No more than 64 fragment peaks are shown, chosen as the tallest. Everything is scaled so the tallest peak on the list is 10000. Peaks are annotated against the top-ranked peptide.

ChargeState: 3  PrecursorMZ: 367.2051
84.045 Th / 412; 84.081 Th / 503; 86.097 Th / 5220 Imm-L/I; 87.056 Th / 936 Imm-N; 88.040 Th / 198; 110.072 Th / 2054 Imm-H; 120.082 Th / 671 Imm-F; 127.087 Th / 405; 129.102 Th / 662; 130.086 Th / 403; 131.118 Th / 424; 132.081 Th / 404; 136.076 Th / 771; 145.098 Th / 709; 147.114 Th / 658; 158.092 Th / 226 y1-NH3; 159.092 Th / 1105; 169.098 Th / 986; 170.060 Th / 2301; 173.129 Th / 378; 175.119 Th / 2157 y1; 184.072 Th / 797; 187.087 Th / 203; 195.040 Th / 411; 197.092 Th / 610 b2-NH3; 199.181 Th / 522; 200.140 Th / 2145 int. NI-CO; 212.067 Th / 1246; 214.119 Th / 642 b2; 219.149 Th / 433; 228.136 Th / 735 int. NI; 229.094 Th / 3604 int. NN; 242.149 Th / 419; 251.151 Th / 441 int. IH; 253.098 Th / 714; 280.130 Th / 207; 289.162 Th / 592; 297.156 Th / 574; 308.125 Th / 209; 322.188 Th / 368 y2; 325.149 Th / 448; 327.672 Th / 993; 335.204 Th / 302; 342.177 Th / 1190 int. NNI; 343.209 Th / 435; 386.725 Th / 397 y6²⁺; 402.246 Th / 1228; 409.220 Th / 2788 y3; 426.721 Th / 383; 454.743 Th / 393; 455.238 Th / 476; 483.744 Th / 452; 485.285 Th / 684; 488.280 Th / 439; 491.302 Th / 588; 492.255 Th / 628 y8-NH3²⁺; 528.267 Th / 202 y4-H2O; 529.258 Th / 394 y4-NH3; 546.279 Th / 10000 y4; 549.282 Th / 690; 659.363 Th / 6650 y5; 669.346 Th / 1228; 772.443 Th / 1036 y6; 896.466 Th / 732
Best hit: VNNIIHSFR (prob. 99%)
Modifications: none | Mass error: +0.0 ppm | Explained intensity: 62% | Precursor neutral mass: 1098.593 Da

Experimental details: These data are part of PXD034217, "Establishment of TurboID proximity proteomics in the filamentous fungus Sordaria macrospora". The sample analysed here came from Sordaria macrospora. The study establishes TurboID-based proximity labeling (BioID) in the filamentous fungus Sordaria macrospora, using the STRIPAK complex interactor SCI1 as bait. Four biological replicates of a deletion strain complemented with SCI1-TurboID and four of a control strain expressing free TurboID were biotin-boosted, and biotinylated proteins were affinity-enriched and quantified label-free. Experimental condition: material: mycelium; medium: Sordaria Westergaard's medium with 50 nM biotin and 40 mg/L arginine; time: 4 days growth; treatment: biotin boost 10 µM, 30 min; extract: biotin affinity purification (Strep-Tactin). The proteins were cleaved with trypsin. Tandem mass spectra were obtained on Q Exactive HF. Peaks come from MaxQuant's processed lists, in which most multiply charged fragments are given as 1+.